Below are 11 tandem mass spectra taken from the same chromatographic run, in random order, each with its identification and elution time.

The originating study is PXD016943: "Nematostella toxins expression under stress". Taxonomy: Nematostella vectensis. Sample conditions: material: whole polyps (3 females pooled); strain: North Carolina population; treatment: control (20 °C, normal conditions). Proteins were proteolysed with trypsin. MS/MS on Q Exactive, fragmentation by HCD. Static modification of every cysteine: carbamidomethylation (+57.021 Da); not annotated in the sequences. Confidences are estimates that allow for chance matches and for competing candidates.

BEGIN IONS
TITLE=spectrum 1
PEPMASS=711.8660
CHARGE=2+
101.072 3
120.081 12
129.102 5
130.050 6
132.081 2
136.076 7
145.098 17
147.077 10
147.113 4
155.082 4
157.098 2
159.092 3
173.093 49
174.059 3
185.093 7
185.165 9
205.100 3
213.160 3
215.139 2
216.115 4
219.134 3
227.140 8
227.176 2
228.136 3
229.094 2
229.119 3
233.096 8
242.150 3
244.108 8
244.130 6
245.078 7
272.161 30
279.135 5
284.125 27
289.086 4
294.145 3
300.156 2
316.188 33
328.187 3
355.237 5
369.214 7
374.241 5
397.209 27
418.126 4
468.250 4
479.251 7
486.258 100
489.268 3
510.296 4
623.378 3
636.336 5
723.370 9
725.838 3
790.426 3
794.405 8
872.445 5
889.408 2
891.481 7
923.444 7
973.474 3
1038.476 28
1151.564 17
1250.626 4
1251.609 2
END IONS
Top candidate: TAVIDEASFDNIK
Confidence: secure, 99%
Could also be: none
Assignments: y(1) +K (147.113) | y(3) +NI (374.241) | y(4) +D (489.268) | y(5) +F (636.336) | y(6) +S (723.370) | y(7) +A (794.405) | y(8) +E (923.444) | y(9) +D (1038.476) | y(10) +I (1151.564) | y(11) +V (1250.626) | b(2) +TA (173.093) | b(3) +V (272.161) | y(1)-H2O (129.102) | b(2)-H2O (155.082) | a(2) (145.098) | int. VID (328.187) | imm. F (120.081)
Retention time: 88.8 min

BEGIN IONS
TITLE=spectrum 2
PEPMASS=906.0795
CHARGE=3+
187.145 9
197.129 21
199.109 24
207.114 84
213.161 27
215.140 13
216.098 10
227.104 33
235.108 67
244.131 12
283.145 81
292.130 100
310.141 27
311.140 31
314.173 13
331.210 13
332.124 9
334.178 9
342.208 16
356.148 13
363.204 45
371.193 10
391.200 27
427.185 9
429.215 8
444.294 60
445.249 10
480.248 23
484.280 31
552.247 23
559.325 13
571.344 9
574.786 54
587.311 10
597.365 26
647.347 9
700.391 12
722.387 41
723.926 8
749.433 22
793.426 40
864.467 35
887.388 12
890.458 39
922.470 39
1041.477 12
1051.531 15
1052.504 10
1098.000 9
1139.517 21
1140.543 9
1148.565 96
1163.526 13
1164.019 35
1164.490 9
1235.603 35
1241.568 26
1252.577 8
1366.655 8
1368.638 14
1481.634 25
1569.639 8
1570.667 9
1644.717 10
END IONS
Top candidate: AYGVMDSGYKYDMSPEEAYDLGVR
Confidence: secure, 99%
Could also be: none
Assignments: y(3) +GVR (331.210) | y(4) +L (444.294) | y(5) +D (559.325) | y(6) +Y (722.387) | y(7) +A (793.426) | y(8) +E (922.470) | y(9) +E (1051.531) | y(10) +P (1148.565) | y(10)++ (574.786) | y(11) +S (1235.603) | y(12) +M (1366.655) | y(14) +YD (1644.717) | y(19)++ (1098.000) | y(20)++ +M (1163.526) | y(22)++ +GV (1241.568) | b(2) +AY (235.108) | b(3) +G (292.130) | b(4) +V (391.200) | b(13) (1481.634) | a(2) (207.114) | a(4) (363.204) | int. PE-CO (199.109) | int. PE (227.104) | int. PEE (356.148) | int. PEEA (427.185) | y(20)++ M+1 (1164.019)
Retention time: 106.3 min

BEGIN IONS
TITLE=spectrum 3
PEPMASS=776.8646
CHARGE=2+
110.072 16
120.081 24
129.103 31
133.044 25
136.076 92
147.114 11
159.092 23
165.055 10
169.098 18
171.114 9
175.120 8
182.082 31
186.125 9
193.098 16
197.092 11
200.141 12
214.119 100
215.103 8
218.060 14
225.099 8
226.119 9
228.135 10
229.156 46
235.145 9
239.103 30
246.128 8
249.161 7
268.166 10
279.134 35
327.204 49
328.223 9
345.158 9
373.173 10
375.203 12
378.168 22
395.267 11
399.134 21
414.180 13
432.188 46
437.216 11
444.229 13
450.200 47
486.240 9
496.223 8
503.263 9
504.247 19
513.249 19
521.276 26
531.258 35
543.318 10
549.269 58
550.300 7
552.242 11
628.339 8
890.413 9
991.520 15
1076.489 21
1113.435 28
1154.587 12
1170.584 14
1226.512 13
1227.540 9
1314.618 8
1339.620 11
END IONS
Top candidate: VNLIGEHIDYCGY
Confidence: secure, 99%
Could also be: none
Assignments: y(1) +Y (182.082) | y(2) +G (239.103) | y(3) +C (399.134) | y(9) (1113.435) | y(10) +I (1226.512) | b(2) +VN (214.119) | b(3) +L (327.204) | b(9) (991.520) | b(10) +Y (1154.587) | b(11) +C (1314.618) | b(2)-NH3 (197.092) | a(2) (186.125) | int. IGEH (437.216) | imm. H (110.072) | imm. C(cam) (133.044) | imm. Y (136.076)
Retention time: 100.5 min

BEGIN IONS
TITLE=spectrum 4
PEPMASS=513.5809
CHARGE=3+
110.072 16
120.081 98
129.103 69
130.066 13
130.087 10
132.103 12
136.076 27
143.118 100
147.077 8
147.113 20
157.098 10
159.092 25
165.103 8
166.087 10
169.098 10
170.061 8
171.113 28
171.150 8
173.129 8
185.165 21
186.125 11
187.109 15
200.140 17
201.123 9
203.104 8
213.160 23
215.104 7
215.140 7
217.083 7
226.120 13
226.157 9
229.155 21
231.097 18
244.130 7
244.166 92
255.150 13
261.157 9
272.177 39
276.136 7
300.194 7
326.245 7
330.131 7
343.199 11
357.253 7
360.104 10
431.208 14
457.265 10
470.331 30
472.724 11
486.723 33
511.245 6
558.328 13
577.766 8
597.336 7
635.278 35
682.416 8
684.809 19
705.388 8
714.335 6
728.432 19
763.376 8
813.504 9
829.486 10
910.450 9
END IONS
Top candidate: GLVDDEFKNEMNK
Confidence: secure, 99%
Could also be: none
Assignments: y(1) +K (147.113) | y(2) +N (261.157) | y(5) +NEM (635.278) | y(6) +K (763.376) | y(7) +F (910.450) | y(9)++ +DE (577.766) | y(11)++ +VD (684.809) | b(2) +GL (171.113) | y(1)-H2O (129.103) | y(1)-NH3 (130.087) | y(2)-NH3 (244.130) | y(8)-H2O++ (511.245) | a(2) (143.118) | int. VDD (330.131) | int. DDE (360.104) | imm. F (120.081)
Retention time: 77.0 min

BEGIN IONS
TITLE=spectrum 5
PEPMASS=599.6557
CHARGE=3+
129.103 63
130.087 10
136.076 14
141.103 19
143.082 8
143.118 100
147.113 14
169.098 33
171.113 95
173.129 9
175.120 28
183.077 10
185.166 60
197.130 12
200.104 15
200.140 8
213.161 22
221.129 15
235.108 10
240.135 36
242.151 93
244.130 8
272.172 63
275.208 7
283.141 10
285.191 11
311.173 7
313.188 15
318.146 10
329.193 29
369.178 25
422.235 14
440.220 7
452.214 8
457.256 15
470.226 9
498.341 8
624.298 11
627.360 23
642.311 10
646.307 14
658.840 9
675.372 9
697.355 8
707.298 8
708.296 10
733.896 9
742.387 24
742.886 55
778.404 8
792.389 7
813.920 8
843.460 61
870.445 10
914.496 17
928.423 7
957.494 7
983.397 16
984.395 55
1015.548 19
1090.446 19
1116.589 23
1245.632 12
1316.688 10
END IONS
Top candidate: AVAAPAAETTAPAAAEEKK
Confidence: secure, 99%
Could also be: none
Assignments: y(1) +K (147.113) | y(2) +K (275.208) | y(6) (675.372) | y(8) +PA (843.460) | y(8)++ (422.235) | y(9) +A (914.496) | y(10) +T (1015.548) | y(11) +T (1116.589) | y(12) +E (1245.632) | y(13)++ +A (658.840) | y(15)++ +PA (742.886) | y(16)++ +A (778.404) | y(17)++ +A (813.920) | b(2) +AV (171.113) | b(3) +A (242.151) | b(4) +A (313.188) | y(1)-H2O (129.103) | y(1)-NH3 (130.087) | a(2) (143.118) | a(4) (285.191) | int. AP-CO (141.103) | int. AA (143.082) | int. AP (169.098) | int. AAP (240.135) | int. AAPA (311.173) | int. PAAE (369.178) | int. PAAET (470.226)
Retention time: 40.5 min

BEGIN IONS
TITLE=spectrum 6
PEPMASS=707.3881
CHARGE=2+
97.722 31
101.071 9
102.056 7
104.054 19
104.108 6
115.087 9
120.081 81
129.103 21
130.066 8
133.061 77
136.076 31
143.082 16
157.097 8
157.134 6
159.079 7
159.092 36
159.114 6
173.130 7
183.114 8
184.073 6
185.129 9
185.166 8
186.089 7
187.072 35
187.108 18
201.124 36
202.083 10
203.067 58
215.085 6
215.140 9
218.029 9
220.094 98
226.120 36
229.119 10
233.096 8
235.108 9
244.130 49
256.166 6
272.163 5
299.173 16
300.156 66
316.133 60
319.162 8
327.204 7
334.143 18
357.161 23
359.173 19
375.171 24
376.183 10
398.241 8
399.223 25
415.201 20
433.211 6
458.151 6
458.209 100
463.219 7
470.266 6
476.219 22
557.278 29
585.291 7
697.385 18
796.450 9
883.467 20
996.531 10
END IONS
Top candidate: DALVADLGQLVVSN
Confidence: secure, 99%
Could also be: none
Assignments: y(1) +N (133.061) | y(2) +S (220.094) | y(3) +V (319.162) | b(2) +DA (187.072) | b(3) +L (300.156) | b(4) +V (399.223) | b(5) +A (470.266) | b(6) +D (585.291) | b(10) (996.531) | y(2)-H2O (202.083) | y(2)-NH3 (203.067) | a(2) (159.079) | a(3) (272.163) | int. LGQ (299.173) | int. GQLV (398.241) | imm. Q (101.071)
Retention time: 144.9 min

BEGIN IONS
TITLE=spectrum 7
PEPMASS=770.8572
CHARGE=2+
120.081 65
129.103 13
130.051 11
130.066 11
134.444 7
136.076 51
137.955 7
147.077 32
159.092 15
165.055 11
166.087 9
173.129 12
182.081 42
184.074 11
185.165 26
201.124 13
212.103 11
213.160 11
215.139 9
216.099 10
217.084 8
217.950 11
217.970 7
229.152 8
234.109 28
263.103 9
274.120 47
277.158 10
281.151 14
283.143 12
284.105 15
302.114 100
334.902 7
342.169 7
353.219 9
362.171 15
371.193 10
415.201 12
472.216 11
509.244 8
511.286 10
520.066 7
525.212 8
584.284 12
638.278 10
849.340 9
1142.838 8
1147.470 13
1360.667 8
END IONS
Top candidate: DWIGFDDPNSLVY
Confidence: secure, 99%
Could also be: none
Assignments: y(1) +Y (182.081) | y(2) +V (281.151) | b(2) +DW (302.114) | b(3) +I (415.201) | b(4) +G (472.216) | b(7) +FDD (849.340) | b(10) +PNS (1147.470) | b(2)-H2O (284.105) | a(2) (274.120) | int. SL-CO (173.129) | int. LV-CO (185.165) | int. SL (201.124) | int. PN (212.103) | int. LV (213.160) | int. FD (263.103) | int. PNSLV (511.286) | imm. F (120.081) | imm. Y (136.076) | imm. W (159.092)
Retention time: 154.6 min

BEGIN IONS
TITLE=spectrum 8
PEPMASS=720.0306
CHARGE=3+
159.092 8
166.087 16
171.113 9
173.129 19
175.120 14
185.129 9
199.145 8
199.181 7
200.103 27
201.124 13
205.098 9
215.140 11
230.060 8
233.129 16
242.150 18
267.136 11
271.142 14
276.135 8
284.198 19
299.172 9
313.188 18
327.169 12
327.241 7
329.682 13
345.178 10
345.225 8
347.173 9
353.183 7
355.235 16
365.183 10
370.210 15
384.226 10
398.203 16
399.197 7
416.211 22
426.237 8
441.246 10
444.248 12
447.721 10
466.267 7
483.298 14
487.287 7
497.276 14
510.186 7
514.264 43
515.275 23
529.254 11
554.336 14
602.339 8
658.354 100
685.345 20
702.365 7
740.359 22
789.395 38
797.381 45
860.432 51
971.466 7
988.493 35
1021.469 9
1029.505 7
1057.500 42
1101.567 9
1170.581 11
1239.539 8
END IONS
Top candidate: REEVPEGPYLQAMPSEGLR
Confidence: secure, 99%
Could also be: none
Assignments: y(1) +R (175.120) | y(3) +GL (345.225) | y(6) +PSE (658.354) | y(6)++ (329.682) | y(7) +M (789.395) | y(8) +A (860.432) | y(9) +Q (988.493) | y(10) +L (1101.567) | b(4) (514.264) | b(6) +PE (740.359) | b(7) +G (797.381) | b(7)++ (399.197) | b(8)++ +P (447.721) | b(9) +Y (1057.500) | b(9)++ (529.254) | b(10) +L (1170.581) | b(12)++ +QA (685.345) | y(9)-NH3 (971.466) | a(9) (1029.505) | int. GL (171.113) | int. QA (200.103) | int. LQ (242.150) | int. LQA (313.188)
Retention time: 89.5 min

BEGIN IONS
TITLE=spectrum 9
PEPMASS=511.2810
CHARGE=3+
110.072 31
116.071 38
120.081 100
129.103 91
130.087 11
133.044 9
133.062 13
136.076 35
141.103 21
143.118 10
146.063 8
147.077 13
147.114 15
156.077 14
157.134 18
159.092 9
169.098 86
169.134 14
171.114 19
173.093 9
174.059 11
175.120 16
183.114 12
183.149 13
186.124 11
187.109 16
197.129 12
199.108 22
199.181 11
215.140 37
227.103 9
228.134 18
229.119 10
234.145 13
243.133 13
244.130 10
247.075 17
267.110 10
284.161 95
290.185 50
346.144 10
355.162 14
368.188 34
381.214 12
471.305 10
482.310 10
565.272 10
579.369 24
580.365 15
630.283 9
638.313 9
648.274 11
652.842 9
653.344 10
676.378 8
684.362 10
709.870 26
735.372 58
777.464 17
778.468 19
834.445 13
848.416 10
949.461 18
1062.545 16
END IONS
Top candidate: INGGKLDVPEQFSK
Confidence: secure, 99%
Could also be: none
Assignments: y(1) +K (147.114) | y(2) +S (234.145) | y(3) +F (381.214) | y(5) +EQ (638.313) | y(6) +P (735.372) | y(6)++ (368.188) | y(7) +V (834.445) | y(8) +D (949.461) | y(9) +L (1062.545) | y(12)++ +GGK (652.842) | y(13)++ +N (709.870) | b(2) +IN (228.134) | y(1)-H2O (129.103) | y(1)-NH3 (130.087) | b(13)-H2O++ (684.362) | int. PEQ (355.162) | imm. F (120.081) | y(12)++ M+1 (653.344)
Retention time: 64.2 min

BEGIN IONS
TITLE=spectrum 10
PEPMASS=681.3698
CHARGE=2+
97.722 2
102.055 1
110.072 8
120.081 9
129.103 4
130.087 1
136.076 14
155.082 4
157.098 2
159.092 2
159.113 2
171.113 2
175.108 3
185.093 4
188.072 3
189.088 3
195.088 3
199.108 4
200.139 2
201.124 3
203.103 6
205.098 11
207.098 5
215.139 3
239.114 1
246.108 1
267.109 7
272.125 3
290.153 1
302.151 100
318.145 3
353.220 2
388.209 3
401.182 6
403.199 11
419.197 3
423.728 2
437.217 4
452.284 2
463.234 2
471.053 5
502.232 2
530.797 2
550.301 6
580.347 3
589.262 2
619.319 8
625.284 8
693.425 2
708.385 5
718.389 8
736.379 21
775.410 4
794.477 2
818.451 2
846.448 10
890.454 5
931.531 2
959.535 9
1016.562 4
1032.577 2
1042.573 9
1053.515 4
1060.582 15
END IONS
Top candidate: HEPVGVVGAITPW
Confidence: secure, 99%
Could also be: none
Assignments: y(1) +W (205.098) | y(2) +P (302.151) | y(3) +T (403.199) | b(2) +HE (267.109) | b(4) +PV (463.234) | b(6) +GV (619.319) | b(7) +V (718.389) | b(8) +G (775.410) | b(8)++ (388.209) | b(9) +A (846.448) | b(9)++ (423.728) | b(10) +I (959.535) | b(11) +T (1060.582) | b(11)++ (530.797) | b(11)-H2O (1042.573) | a(2) (239.114) | a(9) (818.451) | int. VG-CO (129.103) | int. VG (157.098) | int. TP-CO (171.113) | int. TP (199.108) | int. IT (215.139) | int. PVGV (353.220) | int. PVGVV (452.284) | imm. E (102.055) | imm. H (110.072) | imm. W (159.092)
Retention time: 106.7 min

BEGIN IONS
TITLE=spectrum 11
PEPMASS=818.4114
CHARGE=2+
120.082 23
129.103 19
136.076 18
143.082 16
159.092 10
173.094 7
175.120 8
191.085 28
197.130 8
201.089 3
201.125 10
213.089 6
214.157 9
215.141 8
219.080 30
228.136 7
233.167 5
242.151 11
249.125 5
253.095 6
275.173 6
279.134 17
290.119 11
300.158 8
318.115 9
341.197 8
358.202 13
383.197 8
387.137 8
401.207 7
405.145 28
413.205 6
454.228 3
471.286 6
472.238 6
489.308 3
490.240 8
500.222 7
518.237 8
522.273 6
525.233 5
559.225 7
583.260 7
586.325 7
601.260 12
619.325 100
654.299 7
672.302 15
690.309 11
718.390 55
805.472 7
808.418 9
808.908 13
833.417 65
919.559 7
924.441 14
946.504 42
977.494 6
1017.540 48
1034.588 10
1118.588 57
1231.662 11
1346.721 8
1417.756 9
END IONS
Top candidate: SMADLTAIDVPSRPY
Confidence: secure, 99%
Could also be: none
Assignments: y(2) +PY (279.134) | y(4) +SR (522.273) | y(5) +P (619.325) | y(6) +V (718.390) | y(7) +D (833.417) | y(8) +I (946.504) | y(9) +A (1017.540) | y(10) +T (1118.588) | y(11) +L (1231.662) | y(12) +D (1346.721) | y(13) +A (1417.756) | b(2) +SM (219.080) | b(3) +A (290.119) | b(4) +D (405.145) | b(5) +L (518.237) | b(7) +TA (690.309) | b(4)-H2O (387.137) | b(5)-H2O (500.222) | b(6)-H2O (601.260) | b(7)-H2O (672.302) | a(2) (191.085) | int. TA (173.094) | int. VP (197.130) | int. LT (215.141) | int. ADL (300.158) | int. MAD (318.115) | int. PSR (341.197) | int. ADLT (401.207) | imm. Y (136.076)
Retention time: 106.6 min